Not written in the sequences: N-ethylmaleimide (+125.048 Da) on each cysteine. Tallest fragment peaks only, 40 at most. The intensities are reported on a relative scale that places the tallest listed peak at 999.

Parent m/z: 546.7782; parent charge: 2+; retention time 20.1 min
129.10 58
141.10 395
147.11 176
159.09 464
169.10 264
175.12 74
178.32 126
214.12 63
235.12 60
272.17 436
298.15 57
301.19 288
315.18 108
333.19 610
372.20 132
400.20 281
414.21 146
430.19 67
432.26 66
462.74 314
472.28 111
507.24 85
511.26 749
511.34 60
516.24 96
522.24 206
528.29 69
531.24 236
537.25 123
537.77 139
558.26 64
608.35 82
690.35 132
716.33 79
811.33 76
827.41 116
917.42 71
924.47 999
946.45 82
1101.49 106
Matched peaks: 147.11: y1 +K | 472.28: y4 +PVE | 690.35: y6 +SM | 827.41: y7 +H | 414.21: y7^2 | 924.47: y8 +P | 462.74: y8^2 | 511.26: y9^2 +P | 169.10: b2 +AP | 946.45: b9 | 129.10: y1-18 | 400.20: b8-18^2 | 141.10: a2 | 537.77: precursor-18^2 | 235.12: PH internal
Call: APPHSMPVEK
How sure: secure, 99%
Runners-up: none in contention
Mass error: -1.4 ppm
Explained intensity: 51%
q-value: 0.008
Order taken from the database: S5-M6, P7-E9

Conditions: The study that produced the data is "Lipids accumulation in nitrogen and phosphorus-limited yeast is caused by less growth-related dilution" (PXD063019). Species listed for the study: Yarrowia lipolytica and Rhodotorula toruloides. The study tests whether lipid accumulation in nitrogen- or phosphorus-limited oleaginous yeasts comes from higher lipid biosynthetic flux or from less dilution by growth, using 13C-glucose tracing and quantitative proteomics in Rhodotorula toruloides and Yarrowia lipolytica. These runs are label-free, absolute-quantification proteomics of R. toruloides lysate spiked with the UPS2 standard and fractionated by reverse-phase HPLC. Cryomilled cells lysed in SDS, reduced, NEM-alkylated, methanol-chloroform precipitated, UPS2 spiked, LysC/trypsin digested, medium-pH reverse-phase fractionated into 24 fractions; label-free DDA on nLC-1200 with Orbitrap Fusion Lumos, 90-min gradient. Recorded for this sample: strain: IFO0880; material: cells; method: label-free data-dependent acquisition, Orbitrap Fusion Lumos. Digestion protease: trypsin. MS2 fragmentation method: HCD.